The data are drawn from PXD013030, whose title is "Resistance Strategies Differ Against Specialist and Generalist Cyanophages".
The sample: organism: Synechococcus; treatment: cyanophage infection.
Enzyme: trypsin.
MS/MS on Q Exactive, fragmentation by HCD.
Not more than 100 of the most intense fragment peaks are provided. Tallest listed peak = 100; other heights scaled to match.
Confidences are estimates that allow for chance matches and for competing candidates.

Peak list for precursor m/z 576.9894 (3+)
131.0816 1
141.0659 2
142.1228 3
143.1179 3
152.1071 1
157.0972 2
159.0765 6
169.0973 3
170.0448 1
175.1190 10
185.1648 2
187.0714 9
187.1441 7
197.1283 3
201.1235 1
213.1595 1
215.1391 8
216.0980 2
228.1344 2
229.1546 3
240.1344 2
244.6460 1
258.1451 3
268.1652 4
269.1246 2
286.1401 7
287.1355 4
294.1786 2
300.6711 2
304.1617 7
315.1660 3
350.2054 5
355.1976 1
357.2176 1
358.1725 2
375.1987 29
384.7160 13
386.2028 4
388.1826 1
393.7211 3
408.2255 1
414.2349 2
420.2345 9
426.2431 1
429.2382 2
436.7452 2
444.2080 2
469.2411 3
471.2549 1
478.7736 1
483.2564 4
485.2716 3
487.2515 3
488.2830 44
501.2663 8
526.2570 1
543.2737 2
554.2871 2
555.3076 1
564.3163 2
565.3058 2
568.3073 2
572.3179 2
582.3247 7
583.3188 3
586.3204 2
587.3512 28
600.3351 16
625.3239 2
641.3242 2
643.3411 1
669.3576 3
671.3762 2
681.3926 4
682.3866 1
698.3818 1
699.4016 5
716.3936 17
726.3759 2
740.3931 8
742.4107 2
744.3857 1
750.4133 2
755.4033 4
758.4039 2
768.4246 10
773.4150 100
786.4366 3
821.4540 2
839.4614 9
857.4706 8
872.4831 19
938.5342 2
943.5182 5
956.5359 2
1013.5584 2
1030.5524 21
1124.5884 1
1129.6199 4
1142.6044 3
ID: LTASQVVSAVGEVLAER
Estimated probability: 0.99
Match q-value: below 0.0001
Neutral mass: 1727.946 Da
Identified fragments: y1 at 175.1190, y2 at 304.1617, y3 at 375.1987, y4 at 488.2830, y4^2 at 244.6460, y5 at 587.3512, y5^2 at 294.1786, y6 at 716.3936, y7 at 773.4150, y8 at 872.4831, y8^2 at 436.7452, y9 at 943.5182, y10 at 1030.5524, y11 at 1129.6199, b2 at 215.1391, b5 at 501.2663, b6 at 600.3351, b7 at 699.4016, b8 at 786.4366, b9 at 857.4706, b10 at 956.5359, b11 at 1013.5584, b12 at 1142.6044, y2-NH3 at 287.1355, y3-NH3 at 358.1725, y4-NH3 at 471.2549, y6-H2O at 698.3818, y7-H2O at 755.4033, b2-H2O at 197.1283, b3-H2O at 268.1652, b4-H2O at 355.1976, b5-H2O at 483.2564, b6-H2O at 582.3247, b7-H2O at 681.3926, b8-H2O at 768.4246, b9-H2O at 839.4614, b10-H2O at 938.5342, b12-H2O at 1124.5884, a2 at 187.1441, internal AS-CO at 131.0816, internal AS-H2O at 141.0659, internal VG at 157.0972, internal AS at 159.0765, internal VL-CO at 185.1648, internal GE at 187.0714, internal VL at 213.1595, internal SQ at 216.0980, internal QV at 228.1344, internal VSA-H2O at 240.1344, internal VSA at 258.1451, internal VGE at 286.1401, internal SQV at 315.1660, internal ASQV at 386.2028, internal TASQ at 388.1826, internal SQVV at 414.2349